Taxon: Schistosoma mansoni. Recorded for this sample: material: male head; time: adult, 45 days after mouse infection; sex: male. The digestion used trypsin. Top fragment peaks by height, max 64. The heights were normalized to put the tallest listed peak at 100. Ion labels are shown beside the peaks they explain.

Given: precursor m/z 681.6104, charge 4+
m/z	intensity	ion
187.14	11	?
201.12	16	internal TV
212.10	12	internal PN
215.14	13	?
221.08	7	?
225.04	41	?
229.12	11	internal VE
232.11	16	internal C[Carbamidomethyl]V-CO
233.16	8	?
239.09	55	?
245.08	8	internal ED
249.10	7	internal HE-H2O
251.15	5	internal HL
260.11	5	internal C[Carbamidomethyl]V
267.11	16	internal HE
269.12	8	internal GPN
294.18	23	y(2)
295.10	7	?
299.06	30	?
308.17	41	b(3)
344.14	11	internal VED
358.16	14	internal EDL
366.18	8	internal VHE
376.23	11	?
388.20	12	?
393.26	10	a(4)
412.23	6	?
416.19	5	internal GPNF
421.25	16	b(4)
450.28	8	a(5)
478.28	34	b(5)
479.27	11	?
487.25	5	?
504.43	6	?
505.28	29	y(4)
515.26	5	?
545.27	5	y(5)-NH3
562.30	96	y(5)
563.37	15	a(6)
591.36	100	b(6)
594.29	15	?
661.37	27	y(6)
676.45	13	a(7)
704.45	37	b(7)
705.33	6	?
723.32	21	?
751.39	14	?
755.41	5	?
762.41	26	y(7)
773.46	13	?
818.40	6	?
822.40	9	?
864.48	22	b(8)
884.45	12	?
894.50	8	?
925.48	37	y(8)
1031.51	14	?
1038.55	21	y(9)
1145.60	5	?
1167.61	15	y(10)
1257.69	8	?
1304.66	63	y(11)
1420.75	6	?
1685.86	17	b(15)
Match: LGHLGLIC[Carbamidomethyl]VEDLVHEIYTVGPNFK
Probability correct: 99%
Elemental formula: C125H195N31O35S
Monoisotopic mass: 2722.4153 Da
Intensity explained: 68%
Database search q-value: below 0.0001
Precursor neutral mass: 2722.412 Da
Residues whose order the peaks leave open: L1-H3, V9-V13, P21-N22, F23-K24